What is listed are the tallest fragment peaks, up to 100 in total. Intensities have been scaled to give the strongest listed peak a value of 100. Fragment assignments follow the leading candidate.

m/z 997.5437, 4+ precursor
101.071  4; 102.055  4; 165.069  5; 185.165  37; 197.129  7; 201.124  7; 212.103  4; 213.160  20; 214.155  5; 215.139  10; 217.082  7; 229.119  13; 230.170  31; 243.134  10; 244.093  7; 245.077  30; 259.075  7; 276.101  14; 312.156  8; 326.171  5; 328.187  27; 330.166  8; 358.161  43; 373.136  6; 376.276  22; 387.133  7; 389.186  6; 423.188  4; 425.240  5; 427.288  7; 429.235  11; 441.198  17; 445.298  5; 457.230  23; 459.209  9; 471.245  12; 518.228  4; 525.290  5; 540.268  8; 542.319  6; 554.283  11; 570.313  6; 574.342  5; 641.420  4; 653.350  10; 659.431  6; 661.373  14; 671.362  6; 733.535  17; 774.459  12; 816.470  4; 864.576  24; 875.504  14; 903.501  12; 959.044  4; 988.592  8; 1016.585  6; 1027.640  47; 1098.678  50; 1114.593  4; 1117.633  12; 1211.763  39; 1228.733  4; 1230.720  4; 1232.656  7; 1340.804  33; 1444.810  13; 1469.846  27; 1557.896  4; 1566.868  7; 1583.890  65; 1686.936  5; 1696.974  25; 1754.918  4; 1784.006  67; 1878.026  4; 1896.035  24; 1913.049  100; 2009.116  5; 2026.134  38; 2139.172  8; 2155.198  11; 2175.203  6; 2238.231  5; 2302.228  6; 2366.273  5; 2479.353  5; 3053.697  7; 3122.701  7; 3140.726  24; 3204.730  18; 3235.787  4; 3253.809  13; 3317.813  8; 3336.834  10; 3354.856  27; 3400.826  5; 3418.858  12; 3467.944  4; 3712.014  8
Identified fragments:
| m/z | ion |
|---|---|
| 101.071 | Q immonium |
| 102.055 | E immonium |
| 185.165 | a2 |
| 197.129 | LT-H2O internal |
| 201.124 | LS internal |
| 213.160 | b2 |
| 215.139 | LT internal |
| 217.082 | TD internal |
| 229.119 | LD internal |
| 230.170 | intact tag |
| 243.134 | EL internal |
| 244.093 | NE internal |
| 245.077 | DE internal |
| 276.101 | M[+15.9949]Q internal |
| 312.156 | TDL-H2O internal |
| 328.187 | b3 |
| 330.166 | TDL internal |
| 358.161 | LDE internal |
| 373.136 | NEE internal |
| 376.276 | y1 |
| 389.186 | M[+15.9949]QI internal |
| 427.288 | SK[+229.1629]-H2O internal |
| 429.235 | a4 |
| 445.298 | SK[+229.1629] internal |
| 457.230 | b4 |
| 459.209 | DELT internal |
| 471.245 | LDEL internal |
| 518.228 | LEM[+15.9949]Q internal |
| 542.319 | a5 |
| 570.313 | b5 |
| 574.342 | K[+229.1629]TD internal |
| 653.350 | b6-H2O |
| 659.431 | TLSK[+229.1629] internal |
| 661.373 | SK[+229.1629]TD internal |
| 671.362 | b6 |
| 733.535 | y2 |
| 864.576 | y3 |
| 1027.640 | y4 |
| 1098.678 | y5 |
| 1211.763 | y6 |
| 1228.733 | b9 |
| 1340.804 | y7 |
| 1444.810 | b11 |
| 1469.846 | y8 |
| 1557.896 | b12 |
| 1566.868 | y9-NH3 |
| 1583.890 | y9 |
| 1686.936 | b13 |
| 1696.974 | y10 |
| 1784.006 | y11 |
| 1896.035 | y12-NH3 |
| 1913.049 | y12 |
| 2009.116 | y13-NH3 |
| 2026.134 | y13 |
| 2366.273 | y16-CH4SO |
| 2479.353 | y17-CH4SO |
| 3400.826 | y23-NH3 |
Hits: {"VLDELTLSK[+229.1629]TDLEM[+15.9949]QIESLNEELAYMK[+229.1629]K[+229.1629]": 0.99}
PTMs: a TMT 6/10/11-plex tag on K9, oxidation on M14, a TMT 6/10/11-plex tag on K27 and a TMT 6/10/11-plex tag on K28
Monoisotopic mass: 3986.1452 Da
Share of listed intensity explained: 74%
Bond coverage: 22 of 27
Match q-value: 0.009
Protein match: Keratin, type I cytoskeletal 13 (KRT13, P13646)
Organism: Homo sapiens
Precursor neutral mass: 3986.146 Da
Residues the ladder does not order: V1-L2, L7-K9, T10-D11, M14-Q15

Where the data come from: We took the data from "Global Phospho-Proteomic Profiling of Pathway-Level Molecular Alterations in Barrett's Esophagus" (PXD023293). Organism: Homo sapiens. Digest: trypsin. Spectra from Q Exactive HF-X. Where isotope peaks gave a fragment's charge, it was converted to its singly charged m/z.